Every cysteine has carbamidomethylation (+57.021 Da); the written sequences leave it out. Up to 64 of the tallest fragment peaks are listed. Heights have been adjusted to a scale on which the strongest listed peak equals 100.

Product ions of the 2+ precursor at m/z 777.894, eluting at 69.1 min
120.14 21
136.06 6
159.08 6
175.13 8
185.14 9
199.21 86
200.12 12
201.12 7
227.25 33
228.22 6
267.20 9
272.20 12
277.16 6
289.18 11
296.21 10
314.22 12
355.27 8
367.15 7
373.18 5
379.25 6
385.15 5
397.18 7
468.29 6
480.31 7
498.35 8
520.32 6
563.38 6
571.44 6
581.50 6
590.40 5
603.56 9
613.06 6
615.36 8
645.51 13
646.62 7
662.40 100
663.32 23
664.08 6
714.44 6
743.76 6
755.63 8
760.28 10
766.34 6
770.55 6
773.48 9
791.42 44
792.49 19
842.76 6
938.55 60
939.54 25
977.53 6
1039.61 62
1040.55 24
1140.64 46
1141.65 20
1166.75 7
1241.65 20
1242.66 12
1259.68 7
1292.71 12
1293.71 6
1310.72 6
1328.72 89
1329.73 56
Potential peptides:
- IISTTTFEPFEGGR: 99%
PTMs: none
Calculated monoisotopic mass: 1553.7726 Da
Backbone bonds with an ion: 9 of 13
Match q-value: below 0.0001
Species: Toxoplasma gondii
Precursor neutral mass: 1553.773 Da
Annotated peaks:
662.40 → y6
1328.72 → y12
199.21 → a2
1039.61 → y9
938.55 → y8
1329.73 → y12 M+1
1140.64 → y10
791.42 → y7
227.25 → b2
939.54 → y8 M+1
1040.55 → y9 M+1
663.32 → y6 M+1
120.14 → imm F
1141.65 → y10 M+1
1241.65 → y11
792.49 → y7 M+1
314.22 → b3
272.20 → y3-NH3
1242.66 → y11 M+1
289.18 → y3
296.21 → b3-H2O
773.48 → y7-H2O
175.13 → y1
498.35 → b5-H2O
397.18 → b4-H2O
1310.72 → y12-H2O
520.32 → y9++

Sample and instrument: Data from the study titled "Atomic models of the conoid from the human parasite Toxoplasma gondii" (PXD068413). Organism of origin: Toxoplasma gondii. Cleaved with trypsin. Spectra were acquired on Orbitrap Eclipse. Fragment masses are of low resolution, good to about 0.5 m/z.